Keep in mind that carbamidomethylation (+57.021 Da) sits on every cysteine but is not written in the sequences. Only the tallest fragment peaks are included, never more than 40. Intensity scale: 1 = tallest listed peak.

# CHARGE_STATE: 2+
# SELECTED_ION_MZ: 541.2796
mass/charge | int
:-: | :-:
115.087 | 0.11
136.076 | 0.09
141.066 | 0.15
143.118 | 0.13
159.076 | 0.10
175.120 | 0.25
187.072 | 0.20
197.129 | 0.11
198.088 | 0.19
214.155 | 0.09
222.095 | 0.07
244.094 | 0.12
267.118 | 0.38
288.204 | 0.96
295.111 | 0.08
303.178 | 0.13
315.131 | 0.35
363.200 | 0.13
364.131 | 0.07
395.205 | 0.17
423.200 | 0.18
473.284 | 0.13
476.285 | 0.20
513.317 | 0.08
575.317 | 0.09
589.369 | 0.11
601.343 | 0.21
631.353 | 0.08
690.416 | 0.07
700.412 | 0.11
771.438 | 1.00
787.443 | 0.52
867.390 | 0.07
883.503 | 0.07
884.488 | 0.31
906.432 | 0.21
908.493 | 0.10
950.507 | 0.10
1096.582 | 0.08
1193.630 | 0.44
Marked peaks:
175.120: y(1)
303.178: y(3)
473.284: y(5)
601.343: y(6)
700.412: y(7)
787.443: y(8)
950.507: y(9)
295.111: b(2)
364.131: b(3)-18
267.118: a(2)
136.076: immonium Y
Best match: MYSVQAVAGR
Conf.: probable, 90%
Modifications: none | Elemental formula: C46H76N14O14S | Calculated mass: 1080.5386 Da | Error: +5.6 ppm | Explained intensity: 26% | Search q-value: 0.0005 | Source protein: Lipid II isoglutaminyl synthase (glutamine-hydrolyzing) subunit MurT (murT, A0ABY3ZEP3) | Residues: 280-289 | Organism: Streptomyces rimosus | Neutral mass: 1080.545 Da | Order taken from the database: A6-V7, A8-G9

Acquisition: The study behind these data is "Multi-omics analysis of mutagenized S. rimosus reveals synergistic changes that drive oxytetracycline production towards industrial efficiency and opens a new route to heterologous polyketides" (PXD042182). The sample analysed here came from Streptomyces rimosus subsp. rimosus. Recorded for this sample: material: cells. Protease used: trypsin. Data acquired on Q Exactive HF. Where isotope peaks gave a fragment's charge, it was converted to its singly charged m/z.